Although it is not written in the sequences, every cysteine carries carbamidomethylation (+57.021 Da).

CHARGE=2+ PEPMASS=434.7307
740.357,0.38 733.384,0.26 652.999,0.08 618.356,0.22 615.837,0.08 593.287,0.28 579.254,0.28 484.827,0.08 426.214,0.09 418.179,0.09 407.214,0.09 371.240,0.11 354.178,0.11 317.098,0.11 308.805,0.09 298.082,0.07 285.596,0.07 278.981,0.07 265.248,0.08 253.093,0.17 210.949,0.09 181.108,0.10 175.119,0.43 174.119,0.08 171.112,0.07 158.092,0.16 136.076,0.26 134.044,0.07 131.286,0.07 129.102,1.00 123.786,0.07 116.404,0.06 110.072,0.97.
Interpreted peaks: 175.12 (y1 +R); 740.36 (y6); 593.29 (b5); 158.09 (y1-NH3); 426.21 (parent-NH3²⁺)
Ranking: {"KFSETTR": 0.90}
Chemical formula: C37H61N11O13 | Monoisotopic mass: 867.4450 Da | Explained intensity: 21% | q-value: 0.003 | Neutral mass: 867.447 Da

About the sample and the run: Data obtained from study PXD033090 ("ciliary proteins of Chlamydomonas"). Source species: Chlamydomonas reinhardtii. Experimental condition: strain: 21gr (CC-1690, mt+); genotype: wild type; material: cilia. The peptides come from proteins digested with trypsin. Note that the data were acquired on Q Exactive HF with HCD fragmentation.